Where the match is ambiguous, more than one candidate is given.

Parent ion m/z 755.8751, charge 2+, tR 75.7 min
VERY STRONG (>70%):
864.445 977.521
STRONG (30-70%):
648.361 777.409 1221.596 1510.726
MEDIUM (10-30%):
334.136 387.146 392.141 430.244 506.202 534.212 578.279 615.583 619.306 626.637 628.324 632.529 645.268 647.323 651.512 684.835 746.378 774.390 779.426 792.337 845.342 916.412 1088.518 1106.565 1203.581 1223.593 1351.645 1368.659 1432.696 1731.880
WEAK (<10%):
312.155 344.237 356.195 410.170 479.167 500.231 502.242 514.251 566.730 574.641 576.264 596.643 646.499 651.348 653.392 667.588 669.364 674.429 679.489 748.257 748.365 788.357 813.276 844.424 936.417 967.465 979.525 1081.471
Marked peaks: 334.136: int. AFD, 392.141: int. FDE, 534.212: b5, 648.361: y6, 684.835: y12 2+, 777.409: y7, 864.445: y8, 916.412: b9-H2O, 977.521: y9, 1081.471: b10, 1106.565: y10, 1203.581: y11-H2O, 1221.596: y11, 1351.645: y12-NH3, 1368.659: y12, 1510.726: precursor
Proposed peptides:
  AAFDELSEAFSPVK (confidence 0.99)
Mass error: +0.3 ppm
Intensity explained: 51%
Bonds covered: 8 of 13
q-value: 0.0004
Precursor neutral mass: 1509.736 Da

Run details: The proteins had been digested by trypsin. Acquisition instrument: timsTOF Pro.